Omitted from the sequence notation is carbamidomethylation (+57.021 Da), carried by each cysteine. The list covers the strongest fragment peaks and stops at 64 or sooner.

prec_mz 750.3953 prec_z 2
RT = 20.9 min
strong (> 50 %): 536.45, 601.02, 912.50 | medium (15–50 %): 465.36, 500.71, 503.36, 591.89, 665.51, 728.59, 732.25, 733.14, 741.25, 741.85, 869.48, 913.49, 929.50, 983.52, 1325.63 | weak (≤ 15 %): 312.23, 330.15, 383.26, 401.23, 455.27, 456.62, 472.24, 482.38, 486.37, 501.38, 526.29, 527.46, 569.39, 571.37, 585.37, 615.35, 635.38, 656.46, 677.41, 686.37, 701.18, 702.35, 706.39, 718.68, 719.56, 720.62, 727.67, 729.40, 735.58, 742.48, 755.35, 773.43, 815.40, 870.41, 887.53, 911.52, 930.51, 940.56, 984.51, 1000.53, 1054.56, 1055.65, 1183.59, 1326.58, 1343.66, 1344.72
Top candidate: VAEEAAPLSETARR
Probability correct: 99%
Mods: none
Calculated monoisotopic mass: 1498.7740 Da
Error: +1.4 ppm
Bond coverage: 9 of 13
Observed mass: 1498.776 Da
Marked peaks: 401.23 [a4] | 465.36 [y8²⁺] | 472.24 [a5] | 482.38 [b5-H2O] | 486.37 [y4-NH3] | 503.36 [y4] | 536.45 [y10²⁺] | 571.37 [b6] | 601.02 [y11²⁺] | 615.35 [y5-NH3] | 656.46 [y12-H2O²⁺] | 665.51 [y12²⁺] | 701.18 [y13²⁺] | 702.35 [y6-NH3] | 719.56 [y6] | 720.62 [y6 M+1] | 741.25 [prec-H2O²⁺] | 815.40 [y7-NH3] | 911.52 [y8-H2O] | 912.50 [y8-NH3] | 913.49 [y8-NH3 M+1] | 929.50 [y8] | 930.51 [y8 M+1] | 983.52 [y9-NH3] | 984.51 [y9-NH3 M+1] | 1000.53 [y9] | 1054.56 [y10-NH3] | 1055.65 [y10-NH3 M+1] | 1183.59 [y11-NH3] | 1325.63 [b13] | 1326.58 [b13 M+1]

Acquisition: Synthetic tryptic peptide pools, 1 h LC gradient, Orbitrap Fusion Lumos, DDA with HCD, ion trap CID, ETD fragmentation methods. The sample: run type: standard; material: synthetic tryptic peptide pool. Fragmentation type: CID. The fragment scans are low resolution (about ±0.5 m/z). The peptides are synthetic standards.